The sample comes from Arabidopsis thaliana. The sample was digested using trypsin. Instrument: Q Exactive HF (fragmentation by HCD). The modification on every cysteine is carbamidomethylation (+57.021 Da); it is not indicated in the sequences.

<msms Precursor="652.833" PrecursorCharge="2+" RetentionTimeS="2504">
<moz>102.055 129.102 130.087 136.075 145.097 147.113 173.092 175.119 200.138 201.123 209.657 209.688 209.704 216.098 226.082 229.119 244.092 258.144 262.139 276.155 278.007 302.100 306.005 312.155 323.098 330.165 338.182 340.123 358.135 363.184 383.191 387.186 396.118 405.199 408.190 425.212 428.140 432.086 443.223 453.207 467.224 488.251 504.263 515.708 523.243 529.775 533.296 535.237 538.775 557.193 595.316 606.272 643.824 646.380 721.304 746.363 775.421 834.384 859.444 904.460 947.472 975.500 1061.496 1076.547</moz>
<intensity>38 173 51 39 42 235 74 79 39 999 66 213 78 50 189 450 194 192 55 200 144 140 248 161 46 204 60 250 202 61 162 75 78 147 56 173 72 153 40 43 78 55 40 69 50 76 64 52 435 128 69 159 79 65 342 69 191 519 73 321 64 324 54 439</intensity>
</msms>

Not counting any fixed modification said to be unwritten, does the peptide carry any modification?
The answer is no.

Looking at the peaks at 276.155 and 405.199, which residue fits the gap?
The observed gap, 129.044, agrees with the residue mass of glutamate (E), 129.043.

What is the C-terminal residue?
Lysine [K].

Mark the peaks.
102.055 is imm E, 129.102 is y1-H2O, 130.087 is y1-NH3, 145.097 is int(TA-CO), 147.113 is y1, 173.092 is int(TA), 201.123 is a2, 229.119 is b2, 258.144 is y2-H2O, 276.155 is y2, 312.155 is b3-H2O, 330.165 is b3, 383.191 is b4-H2O, 387.186 is y3-H2O, 405.199 is y3, 488.251 is y8++, 529.775 is y9-H2O++, 533.296 is y4, 538.775 is y9++, 595.316 is y10++, 643.824 is p-H2O++, 646.380 is y5, 775.421 is y6, 904.460 is y7, 975.500 is y8, 1076.547 is y9

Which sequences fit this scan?
DLTAEELKEEK (confident)

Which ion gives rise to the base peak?
That peak, m/z 201.123, is a2: the first 2 residues (DL), charge 1+, minus CO.